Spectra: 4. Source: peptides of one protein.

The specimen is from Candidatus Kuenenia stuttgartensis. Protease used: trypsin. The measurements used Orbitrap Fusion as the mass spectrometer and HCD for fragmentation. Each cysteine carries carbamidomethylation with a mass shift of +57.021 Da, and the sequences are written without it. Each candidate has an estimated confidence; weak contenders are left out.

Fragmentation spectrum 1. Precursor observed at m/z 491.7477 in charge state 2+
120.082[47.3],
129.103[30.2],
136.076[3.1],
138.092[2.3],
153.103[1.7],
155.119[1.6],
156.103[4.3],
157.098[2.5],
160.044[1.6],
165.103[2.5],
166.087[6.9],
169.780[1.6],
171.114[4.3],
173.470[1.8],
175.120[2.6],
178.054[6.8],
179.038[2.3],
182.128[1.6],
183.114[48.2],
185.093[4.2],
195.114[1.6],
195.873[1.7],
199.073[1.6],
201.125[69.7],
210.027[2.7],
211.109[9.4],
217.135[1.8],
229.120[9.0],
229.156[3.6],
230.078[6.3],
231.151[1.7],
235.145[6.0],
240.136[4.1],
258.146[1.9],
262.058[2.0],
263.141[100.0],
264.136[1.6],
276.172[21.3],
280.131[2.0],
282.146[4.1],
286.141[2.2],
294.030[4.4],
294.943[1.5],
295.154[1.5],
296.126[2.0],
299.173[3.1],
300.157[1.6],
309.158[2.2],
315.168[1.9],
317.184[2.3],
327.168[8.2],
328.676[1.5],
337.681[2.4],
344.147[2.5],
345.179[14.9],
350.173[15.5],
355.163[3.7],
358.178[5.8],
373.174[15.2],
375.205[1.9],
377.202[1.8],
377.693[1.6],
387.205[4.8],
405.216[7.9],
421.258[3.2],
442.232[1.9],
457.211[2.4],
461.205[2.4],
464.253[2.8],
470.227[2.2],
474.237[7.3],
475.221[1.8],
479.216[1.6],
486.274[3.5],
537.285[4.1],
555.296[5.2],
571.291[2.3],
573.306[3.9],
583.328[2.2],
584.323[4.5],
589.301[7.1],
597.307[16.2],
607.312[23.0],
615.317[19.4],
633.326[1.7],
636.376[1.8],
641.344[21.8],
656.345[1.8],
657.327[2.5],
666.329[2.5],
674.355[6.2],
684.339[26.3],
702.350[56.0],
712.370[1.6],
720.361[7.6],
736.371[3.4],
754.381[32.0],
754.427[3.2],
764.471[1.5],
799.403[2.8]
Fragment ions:
* 166.09 = y1
* 263.14 = y2
* 350.17 = y3
* 479.22 = y4
* 607.31 = y5
* 754.38 = y6
* 377.69 = y6(2+)
* 229.12 = b2
* 633.33 = b5
* 720.36 = b6
* 461.21 = y4-H2O
* 589.30 = y5-H2O
* 295.15 = y5-H2O(2+)
* 736.37 = y6-H2O
* 211.11 = b2-H2O
* 358.18 = b3-H2O
* 486.27 = b4-H2O
* 615.32 = b5-H2O
* 702.35 = b6-H2O
* 799.40 = b7-H2O
* 201.13 = a2
* 157.10 = int. SP-CO
* 185.09 = int. SP
* 240.14 = int. KE-H2O
* 258.15 = int. KE
* 276.17 = int. FK
* 327.17 = int. KES-H2O
* 345.18 = int. KES
* 387.21 = int. FKE-H2O
* 405.22 = int. FKE
* 442.23 = int. KESP
* 120.08 = imm. F
Match: EVFKESPF [very strong]

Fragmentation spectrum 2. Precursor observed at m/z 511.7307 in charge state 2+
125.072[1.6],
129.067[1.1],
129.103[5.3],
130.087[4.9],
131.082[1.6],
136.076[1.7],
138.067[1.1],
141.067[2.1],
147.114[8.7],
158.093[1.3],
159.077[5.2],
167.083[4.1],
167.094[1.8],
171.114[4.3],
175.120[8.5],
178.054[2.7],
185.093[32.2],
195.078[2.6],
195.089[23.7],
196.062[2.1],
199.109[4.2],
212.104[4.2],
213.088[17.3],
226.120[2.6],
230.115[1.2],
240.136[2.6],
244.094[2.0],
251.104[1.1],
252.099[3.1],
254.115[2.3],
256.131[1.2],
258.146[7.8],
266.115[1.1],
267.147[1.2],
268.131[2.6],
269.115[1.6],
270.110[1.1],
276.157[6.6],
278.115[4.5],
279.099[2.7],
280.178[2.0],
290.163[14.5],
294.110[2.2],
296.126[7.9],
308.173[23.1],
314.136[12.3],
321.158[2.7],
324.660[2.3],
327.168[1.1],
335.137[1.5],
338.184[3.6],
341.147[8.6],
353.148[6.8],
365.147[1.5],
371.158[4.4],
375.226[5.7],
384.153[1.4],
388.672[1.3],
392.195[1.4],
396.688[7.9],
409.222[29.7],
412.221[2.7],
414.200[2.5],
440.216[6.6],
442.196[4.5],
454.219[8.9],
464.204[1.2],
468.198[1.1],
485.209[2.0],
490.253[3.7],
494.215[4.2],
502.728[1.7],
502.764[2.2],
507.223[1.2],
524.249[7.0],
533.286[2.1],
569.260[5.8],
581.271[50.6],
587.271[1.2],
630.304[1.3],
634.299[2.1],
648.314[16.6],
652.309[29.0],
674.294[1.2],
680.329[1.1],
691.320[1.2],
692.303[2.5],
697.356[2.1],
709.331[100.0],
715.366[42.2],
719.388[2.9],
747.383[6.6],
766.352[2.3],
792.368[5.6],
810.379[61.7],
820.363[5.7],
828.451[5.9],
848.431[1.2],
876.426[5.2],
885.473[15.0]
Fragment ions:
* 175.12 = y1
* 338.18 = y2
* 409.22 = y3
* 524.25 = y4
* 581.27 = y5
* 652.31 = y6
* 709.33 = y7
* 810.38 = y8
* 454.22 = y9(2+)
* 213.09 = b2
* 314.14 = b3
* 371.16 = b4
* 442.20 = b5
* 158.09 = y1-NH3
* 321.16 = y2-NH3
* 392.20 = y3-NH3
* 507.22 = y4-NH3
* 634.30 = y6-H2O
* 691.32 = y7-H2O
* 692.30 = y7-NH3
* 792.37 = y8-H2O
* 396.69 = y8-H2O(2+)
* 195.08 = b2-H2O
* 296.13 = b3-H2O
* 353.15 = b4-H2O
* 185.09 = a2
* 414.20 = a5
* 502.73 = precursor-H2O(2+)
* 129.07 = int. GA
* 131.08 = int. TG-CO
* 141.07 = int. TG-H2O
* 159.08 = int. TG
* 171.11 = int. PT-CO
* 199.11 = int. PT
* 212.10 = int. TGA-H2O
* 230.12 = int. TGA
* 244.09 = int. AGD
* 256.13 = int. PTG
* 327.17 = int. PTGA
* 136.08 = imm. Y
Match: DPTGAGDAYR [very strong]
Another precursor seems to contribute: HGIPQDVEK, 2+, precursor 511.77. Ions: y1 147.11, b2 195.09, y2 276.16, b3 308.17, y3 375.23, y4 490.25, b5 533.29, b6 648.31, y6 715.37, b7 747.38, y7 828.45, b8 876.43, y8 885.47

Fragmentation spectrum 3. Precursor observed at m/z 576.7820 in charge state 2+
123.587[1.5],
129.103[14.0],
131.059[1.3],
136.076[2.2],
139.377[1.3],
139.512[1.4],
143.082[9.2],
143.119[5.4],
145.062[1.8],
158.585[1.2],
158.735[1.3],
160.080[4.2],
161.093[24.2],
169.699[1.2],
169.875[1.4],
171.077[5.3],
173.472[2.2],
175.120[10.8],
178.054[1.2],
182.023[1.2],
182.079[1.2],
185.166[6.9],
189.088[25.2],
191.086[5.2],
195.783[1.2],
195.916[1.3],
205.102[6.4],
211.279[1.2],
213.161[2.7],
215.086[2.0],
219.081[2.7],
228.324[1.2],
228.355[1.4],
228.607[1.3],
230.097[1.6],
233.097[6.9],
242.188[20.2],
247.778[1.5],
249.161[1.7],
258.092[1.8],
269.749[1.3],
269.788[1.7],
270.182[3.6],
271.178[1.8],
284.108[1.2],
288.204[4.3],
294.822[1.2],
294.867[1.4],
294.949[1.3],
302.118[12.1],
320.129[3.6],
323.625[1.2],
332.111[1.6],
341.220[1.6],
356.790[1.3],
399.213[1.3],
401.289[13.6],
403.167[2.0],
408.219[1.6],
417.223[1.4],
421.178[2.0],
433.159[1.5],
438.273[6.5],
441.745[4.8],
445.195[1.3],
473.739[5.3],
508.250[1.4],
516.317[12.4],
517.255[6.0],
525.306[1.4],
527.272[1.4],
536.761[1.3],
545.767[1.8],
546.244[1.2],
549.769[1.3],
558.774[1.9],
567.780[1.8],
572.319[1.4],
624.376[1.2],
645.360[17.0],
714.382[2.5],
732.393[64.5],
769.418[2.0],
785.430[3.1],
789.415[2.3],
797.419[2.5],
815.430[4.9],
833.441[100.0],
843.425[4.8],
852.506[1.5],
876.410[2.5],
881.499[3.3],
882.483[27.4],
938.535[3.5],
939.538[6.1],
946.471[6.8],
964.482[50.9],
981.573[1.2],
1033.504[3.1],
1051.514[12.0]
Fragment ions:
* 175.12 = y1
* 288.20 = y2
* 401.29 = y3
* 516.32 = y4
* 645.36 = y5
* 732.39 = y6
* 833.44 = y7
* 417.22 = y7(2+)
* 964.48 = y8
* 1051.51 = y9
* 189.09 = b2
* 320.13 = b3
* 421.18 = b4
* 271.18 = y2-NH3
* 714.38 = y6-H2O
* 815.43 = y7-H2O
* 408.22 = y7-H2O(2+)
* 946.47 = y8-H2O
* 473.74 = y8-H2O(2+)
* 1033.50 = y9-H2O
* 517.26 = y9-H2O(2+)
* 171.08 = b2-H2O
* 302.12 = b3-H2O
* 403.17 = b4-H2O
* 161.09 = a2
* 567.78 = precursor-H2O(2+)
* 191.09 = int. SM-CO
* 205.10 = int. MT-CO
* 215.09 = int. MT-H2O
* 219.08 = int. SM
* 233.10 = int. MT
* 332.11 = int. SED
* 433.16 = int. TSED
* 445.20 = int. SEDI
Match: TSMTSEDIIR [very strong]
Another precursor seems to contribute: VLSGGIVSPPPK, 2+, precursor 575.85. Ions: b2 213.16, y3 341.22, y4 438.27, y5 525.31, y6 624.38, y10 938.54

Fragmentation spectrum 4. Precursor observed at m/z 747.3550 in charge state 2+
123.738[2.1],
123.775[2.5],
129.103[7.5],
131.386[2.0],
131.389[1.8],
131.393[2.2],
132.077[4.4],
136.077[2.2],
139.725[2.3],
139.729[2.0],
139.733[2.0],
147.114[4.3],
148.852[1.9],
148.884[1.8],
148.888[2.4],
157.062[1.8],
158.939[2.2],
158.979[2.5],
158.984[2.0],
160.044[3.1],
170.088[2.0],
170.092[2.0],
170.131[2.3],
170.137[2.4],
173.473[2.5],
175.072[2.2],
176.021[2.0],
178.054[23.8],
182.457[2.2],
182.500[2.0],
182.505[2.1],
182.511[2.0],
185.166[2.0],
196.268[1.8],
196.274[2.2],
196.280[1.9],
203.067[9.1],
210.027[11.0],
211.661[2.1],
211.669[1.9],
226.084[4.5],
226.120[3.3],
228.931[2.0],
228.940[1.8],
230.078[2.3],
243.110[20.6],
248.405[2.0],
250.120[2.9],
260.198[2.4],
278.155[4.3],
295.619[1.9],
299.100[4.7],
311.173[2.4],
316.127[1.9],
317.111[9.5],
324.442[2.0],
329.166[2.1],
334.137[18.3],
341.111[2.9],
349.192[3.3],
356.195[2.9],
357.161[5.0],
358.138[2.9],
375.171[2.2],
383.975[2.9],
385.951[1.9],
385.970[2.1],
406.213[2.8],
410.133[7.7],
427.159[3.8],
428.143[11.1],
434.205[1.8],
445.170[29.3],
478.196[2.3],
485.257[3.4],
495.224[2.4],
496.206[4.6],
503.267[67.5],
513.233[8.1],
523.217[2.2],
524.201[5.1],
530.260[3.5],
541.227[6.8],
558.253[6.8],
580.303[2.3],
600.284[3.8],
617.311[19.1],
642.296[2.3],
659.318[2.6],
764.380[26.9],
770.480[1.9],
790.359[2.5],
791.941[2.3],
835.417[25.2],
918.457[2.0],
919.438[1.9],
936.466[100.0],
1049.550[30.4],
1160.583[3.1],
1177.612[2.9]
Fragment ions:
* 147.11 = y1
* 278.16 = y2
* 349.19 = y3
* 406.21 = y4
* 503.27 = y5
* 617.31 = y6
* 764.38 = y7
* 835.42 = y8
* 936.47 = y9
* 1049.55 = y10
* 1177.61 = y11
* 203.07 = b2
* 317.11 = b3
* 445.17 = b4
* 558.25 = b5
* 129.10 = y1-H2O
* 600.28 = y6-NH3
* 918.46 = y9-H2O
* 919.44 = y9-NH3
* 1160.58 = y11-NH3
* 580.30 = y11-H2O(2+)
* 299.10 = b3-H2O
* 427.16 = b4-H2O
* 428.14 = b4-NH3
* 541.23 = b5-NH3
* 175.07 = a2
* 530.26 = a5
* 226.12 = int. PGA
* 230.08 = int. DN
* 243.11 = int. NQ
* 356.20 = int. NQI
* 357.16 = int. PGAM
* 358.14 = int. DNQ
* 434.21 = int. TAFN
Match: SDNQITAFNPGAMK [very strong]

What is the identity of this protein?
Putative ribokinase RbsK (rbsK, Q1PYW4, Kuenenia stuttgartiensis).

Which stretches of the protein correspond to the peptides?
SDNQITAFNPGAMK (109-122), TSMTSEDIIR (203-212), DPTGAGDAYR (251-260), EVFKESPF (309-316).

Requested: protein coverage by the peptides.
42 of 316 amino acid residues (13%).